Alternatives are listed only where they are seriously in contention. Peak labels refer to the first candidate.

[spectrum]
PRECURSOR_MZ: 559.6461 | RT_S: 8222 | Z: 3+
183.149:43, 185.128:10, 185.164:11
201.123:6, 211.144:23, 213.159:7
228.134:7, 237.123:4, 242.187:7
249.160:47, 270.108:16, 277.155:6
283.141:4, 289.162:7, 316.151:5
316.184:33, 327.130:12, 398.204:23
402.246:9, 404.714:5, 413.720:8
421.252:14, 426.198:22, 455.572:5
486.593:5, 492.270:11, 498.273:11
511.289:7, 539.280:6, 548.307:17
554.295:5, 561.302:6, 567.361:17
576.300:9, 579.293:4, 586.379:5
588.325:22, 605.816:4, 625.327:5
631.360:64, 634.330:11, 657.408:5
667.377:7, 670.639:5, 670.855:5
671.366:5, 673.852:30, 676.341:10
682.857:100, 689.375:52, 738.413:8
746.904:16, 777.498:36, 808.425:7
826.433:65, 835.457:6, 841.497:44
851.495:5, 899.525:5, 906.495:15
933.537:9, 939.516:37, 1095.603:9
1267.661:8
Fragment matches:
289.162  y2
402.246  y3
588.325  y4
689.375  y5
826.433  y6
413.720  y6^2+
939.516  y7
1095.603  y9
548.307  y9^2+
605.816  y10^2+
1267.661  y11
634.330  y11^2+
682.857  y12^2+
455.572  y12^3+
746.904  y13^2+
498.273  y13^3+
185.128  b2
738.413  b8
851.495  b9
671.366  y5-H2O
808.425  y6-H2O
404.714  y6-H2O^2+
625.327  y11-H2O^2+
673.852  y12-H2O^2+
185.164  internal VI-CO
213.159  internal VI
228.134  internal LN
242.187  internal LK
270.108  internal PGD
327.130  internal PGDG
398.204  internal KPGD
426.198  internal PGDGV
539.280  internal PGDGVI
Call: ALKPGDGVIHTWLNR
Estimated confidence: secure, 99%
Modifications: none
Molecular formula: C76H121N23O20
Calculated monoisotopic mass: 1675.9158 Da
Backbone bonds with an ion: 11 of 14
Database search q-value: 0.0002
From protein: Aconitate hydratase B (acn, Q8KEY9)
Residues: 462-476
Protein's organism: Chlorobaculum tepidum
Neutral mass: 1675.916 Da
Termini: one end was not made by the enzyme
Order not shown by the fragments: A1-L2, G7-V8, N14-R15

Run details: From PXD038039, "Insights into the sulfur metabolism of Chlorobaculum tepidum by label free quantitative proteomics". Organism(s): Chlorobaculum tepidum TLS. Sample details: material: whole cell lysate; time: 40 hours post incubation. Digest: trypsin. The spectra were recorded with HCD fragmentation.